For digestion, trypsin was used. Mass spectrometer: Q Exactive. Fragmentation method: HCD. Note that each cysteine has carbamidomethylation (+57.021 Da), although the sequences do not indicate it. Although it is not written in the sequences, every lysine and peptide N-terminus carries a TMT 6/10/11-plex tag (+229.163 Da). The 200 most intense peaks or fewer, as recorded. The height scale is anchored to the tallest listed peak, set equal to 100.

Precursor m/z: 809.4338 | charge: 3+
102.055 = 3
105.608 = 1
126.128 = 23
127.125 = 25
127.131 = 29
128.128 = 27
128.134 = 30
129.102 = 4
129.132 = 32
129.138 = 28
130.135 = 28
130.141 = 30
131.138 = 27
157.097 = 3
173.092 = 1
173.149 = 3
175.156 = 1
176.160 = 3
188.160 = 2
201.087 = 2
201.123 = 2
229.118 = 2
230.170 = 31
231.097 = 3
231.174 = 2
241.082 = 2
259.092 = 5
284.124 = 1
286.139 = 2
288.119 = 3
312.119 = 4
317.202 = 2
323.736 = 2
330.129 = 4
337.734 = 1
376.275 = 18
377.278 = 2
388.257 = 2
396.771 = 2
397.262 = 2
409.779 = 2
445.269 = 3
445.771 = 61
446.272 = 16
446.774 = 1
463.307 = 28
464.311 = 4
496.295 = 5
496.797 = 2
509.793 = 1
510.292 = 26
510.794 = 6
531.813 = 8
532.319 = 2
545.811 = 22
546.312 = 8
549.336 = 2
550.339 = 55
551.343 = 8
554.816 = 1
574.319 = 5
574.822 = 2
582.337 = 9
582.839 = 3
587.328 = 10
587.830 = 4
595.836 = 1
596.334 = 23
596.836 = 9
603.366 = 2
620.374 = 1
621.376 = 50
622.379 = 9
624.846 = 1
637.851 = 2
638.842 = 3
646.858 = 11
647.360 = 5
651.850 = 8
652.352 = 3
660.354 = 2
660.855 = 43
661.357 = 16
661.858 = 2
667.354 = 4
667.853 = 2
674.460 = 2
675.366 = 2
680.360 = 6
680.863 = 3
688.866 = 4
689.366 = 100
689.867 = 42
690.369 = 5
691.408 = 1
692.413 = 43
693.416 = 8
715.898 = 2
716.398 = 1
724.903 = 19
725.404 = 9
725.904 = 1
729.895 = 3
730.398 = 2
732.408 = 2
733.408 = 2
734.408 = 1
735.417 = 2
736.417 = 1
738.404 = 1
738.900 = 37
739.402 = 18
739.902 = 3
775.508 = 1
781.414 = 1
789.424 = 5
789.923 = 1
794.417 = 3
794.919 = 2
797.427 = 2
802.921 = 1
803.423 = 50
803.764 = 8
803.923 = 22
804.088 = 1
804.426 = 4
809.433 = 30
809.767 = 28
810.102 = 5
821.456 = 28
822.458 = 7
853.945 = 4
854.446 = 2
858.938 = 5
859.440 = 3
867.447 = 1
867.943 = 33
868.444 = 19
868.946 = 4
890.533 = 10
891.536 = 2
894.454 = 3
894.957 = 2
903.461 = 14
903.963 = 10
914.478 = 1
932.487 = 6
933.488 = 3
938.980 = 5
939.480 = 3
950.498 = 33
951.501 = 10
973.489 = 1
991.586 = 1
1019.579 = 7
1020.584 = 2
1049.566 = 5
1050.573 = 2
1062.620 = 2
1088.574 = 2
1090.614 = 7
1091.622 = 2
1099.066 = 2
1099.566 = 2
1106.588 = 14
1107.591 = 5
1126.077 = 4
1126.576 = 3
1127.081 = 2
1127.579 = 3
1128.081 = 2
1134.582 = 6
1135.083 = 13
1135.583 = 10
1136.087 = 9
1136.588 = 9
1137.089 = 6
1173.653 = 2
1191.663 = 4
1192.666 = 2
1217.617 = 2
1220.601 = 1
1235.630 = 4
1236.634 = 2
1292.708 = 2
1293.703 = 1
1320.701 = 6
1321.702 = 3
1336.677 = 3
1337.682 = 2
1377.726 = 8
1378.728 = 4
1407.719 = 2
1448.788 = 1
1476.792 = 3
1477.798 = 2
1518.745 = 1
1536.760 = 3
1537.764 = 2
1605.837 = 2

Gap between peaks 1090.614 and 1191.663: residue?
The interval measures 101.049 and matches threonine (T), residue mass 101.048.

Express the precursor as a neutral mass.
The value is 2425.280 Da, the product of (m/z − 1.00728) and 3.

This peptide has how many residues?
17 amino acid residues.

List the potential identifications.
SKTDEATEGVEEAASSK
Est. probability: 99%

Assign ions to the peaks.
| m/z | ion |
|---|---|
| 102.06 | imm. E |
| 126.13 | tag reporter |
| 127.13 | tag reporter |
| 127.13 | tag reporter |
| 128.13 | tag reporter |
| 128.13 | tag reporter |
| 129.10 | int GV-CO |
| 129.13 | tag reporter |
| 129.14 | tag reporter |
| 130.14 | tag reporter |
| 130.14 | tag reporter |
| 131.14 | tag reporter |
| 157.10 | int GV |
| 173.09 | int AT |
| 201.09 | int EA |
| 201.12 | int VE-CO |
| 229.12 | int VE |
| 230.17 | whole tag |
| 231.10 | int TE |
| 231.17 | whole tag isotope |
| 241.08 | int EE-H2O |
| 259.09 | int EE |
| 286.14 | int EGV |
| 288.12 | int TEG |
| 312.12 | int EEA-H2O |
| 317.20 | b1 |
| 330.13 | int EEA |
| 337.73 | b2 2+ |
| 376.28 | y1 |
| 377.28 | y1 isotope |
| 388.26 | b3 2+ |
| 445.77 | b4 2+ |
| 446.27 | b4 2+ isotope |
| 446.77 | b4 2+ 2nd isotope |
| 463.31 | y2 |
| 464.31 | y2 isotope |
| 510.29 | b5 2+ |
| 510.79 | b5 2+ isotope |
| 545.81 | b6 2+ |
| 546.31 | b6 2+ isotope |
| 550.34 | y3 |
| 551.34 | y3 isotope |
| 587.33 | b7-H2O 2+ |
| 587.83 | b7-H2O 2+ isotope |
| 596.33 | b7 2+ |
| 596.84 | b7 2+ isotope |
| 603.37 | y4-H2O |
| 621.38 | y4 |
| 622.38 | y4 isotope |
| 651.85 | b8-H2O 2+ |
| 652.35 | b8-H2O 2+ isotope |
| 660.86 | b8 2+ |
| 661.36 | b8 2+ isotope |
| 661.86 | b8 2+ 2nd isotope |
| 674.46 | b2 |
| 680.36 | b9-H2O 2+ |
| 680.86 | b9-H2O 2+ isotope |
| 689.37 | b9 2+ |
| 689.87 | b9 2+ isotope |
| 690.37 | b9 2+ 2nd isotope |
| 692.41 | y5 |
| 693.42 | y5 isotope |
| 729.90 | b10-H2O 2+ |
| 730.40 | b10-H2O 2+ isotope |
| 738.90 | b10 2+ |
| 739.40 | b10 2+ isotope |
| 739.90 | b10 2+ 2nd isotope |
| 775.51 | b3 |
| 794.42 | b11-H2O 2+ |
| 794.92 | b11-H2O 2+ isotope |
| 803.42 | b11 2+ |
| 803.92 | b11 2+ isotope |
| 804.43 | b11 2+ 2nd isotope |
| 809.43 | p 3+ |
| 809.77 | p 3+ isotope |
| 810.10 | p 3+ 2nd isotope |
| 821.46 | y6 |
| 822.46 | y6 isotope |
| 858.94 | b12-H2O 2+ |
| 859.44 | b12-H2O 2+ isotope |
| 867.94 | b12 2+ |
| 868.44 | b12 2+ isotope |
| 868.95 | b12 2+ 2nd isotope |
| 890.53 | b4 |
| 891.54 | b4 isotope |
| 894.45 | b13-H2O 2+ |
| 894.96 | b13-H2O 2+ isotope |
| 903.46 | b13 2+ |
| 903.96 | b13 2+ isotope |
| 932.49 | y7-H2O |
| 933.49 | y7-H2O isotope |
| 938.98 | b14 2+ |
| 939.48 | b14 2+ isotope |
| 950.50 | y7 |
| 951.50 | y7 isotope |
| 973.49 | b15-H2O 2+ |
| 991.59 | a5 |
| 1019.58 | b5 |
| 1020.58 | b5 isotope |
| 1049.57 | y8 |
| 1050.57 | y8 isotope |
| 1062.62 | a6 |
| 1088.57 | y9-H2O |
| 1090.61 | b6 |
| 1091.62 | b6 isotope |
| 1106.59 | y9 |
| 1107.59 | y9 isotope |
| 1173.65 | b7-H2O |
| 1191.66 | b7 |
| 1192.67 | b7 isotope |
| 1217.62 | y10-H2O |
| 1235.63 | y10 |
| 1236.63 | y10 isotope |
| 1292.71 | a8 |
| 1293.70 | a8 isotope |
| 1320.70 | b8 |
| 1321.70 | b8 isotope |
| 1336.68 | y11 |
| 1337.68 | y11 isotope |
| 1377.73 | b9 |
| 1378.73 | b9 isotope |
| 1407.72 | y12 |
| 1476.79 | b10 |
| 1477.80 | b10 isotope |
| 1518.75 | y13-H2O |
| 1536.76 | y13 |
| 1537.76 | y13 isotope |
| 1605.84 | b11 |

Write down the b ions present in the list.
b1, b2, b3, b4, b5, b6, b7, b8, b9, b10, b11, b12, b13 and b14.